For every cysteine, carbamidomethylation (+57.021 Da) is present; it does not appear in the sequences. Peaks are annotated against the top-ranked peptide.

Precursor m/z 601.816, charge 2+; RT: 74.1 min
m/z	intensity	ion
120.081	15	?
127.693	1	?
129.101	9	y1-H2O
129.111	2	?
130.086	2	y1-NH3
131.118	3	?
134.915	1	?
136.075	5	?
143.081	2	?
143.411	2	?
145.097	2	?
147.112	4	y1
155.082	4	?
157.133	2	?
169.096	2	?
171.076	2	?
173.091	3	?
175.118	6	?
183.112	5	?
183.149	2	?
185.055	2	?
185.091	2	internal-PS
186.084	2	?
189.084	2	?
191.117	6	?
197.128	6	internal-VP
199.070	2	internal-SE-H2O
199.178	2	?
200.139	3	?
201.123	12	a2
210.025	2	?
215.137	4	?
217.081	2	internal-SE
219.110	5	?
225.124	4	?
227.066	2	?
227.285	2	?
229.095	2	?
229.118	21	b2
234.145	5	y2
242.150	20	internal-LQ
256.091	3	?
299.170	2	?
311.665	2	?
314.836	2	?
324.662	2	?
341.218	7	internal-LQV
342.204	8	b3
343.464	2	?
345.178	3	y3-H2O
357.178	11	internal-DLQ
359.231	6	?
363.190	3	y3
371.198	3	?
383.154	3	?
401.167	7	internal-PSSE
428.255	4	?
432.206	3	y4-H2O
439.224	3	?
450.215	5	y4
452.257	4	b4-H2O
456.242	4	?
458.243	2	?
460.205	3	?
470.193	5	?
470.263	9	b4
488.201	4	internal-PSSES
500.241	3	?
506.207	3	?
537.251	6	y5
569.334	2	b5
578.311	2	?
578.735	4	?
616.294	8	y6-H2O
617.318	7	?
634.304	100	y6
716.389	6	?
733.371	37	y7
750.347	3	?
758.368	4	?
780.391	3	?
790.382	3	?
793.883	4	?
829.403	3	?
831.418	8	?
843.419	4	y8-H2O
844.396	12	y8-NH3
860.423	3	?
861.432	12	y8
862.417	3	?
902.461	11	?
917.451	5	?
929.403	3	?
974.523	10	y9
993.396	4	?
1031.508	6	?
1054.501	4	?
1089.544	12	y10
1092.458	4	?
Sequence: IDLQVPSSESK, confident, 99%
Monoisotopic mass: 1201.6190 Da; Share of listed intensity explained: 60%; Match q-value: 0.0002; From protein: RNA polymerase-associated protein RTF1 homolog (RTF1, Q92541); Protein positions: 668-678; Residues whose order the peaks leave open: none

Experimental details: The sample analysed here came from Homo sapiens. Digestion of the proteins employed trypsin. Fragmentation by HCD; spectra measured on Orbitrap Fusion.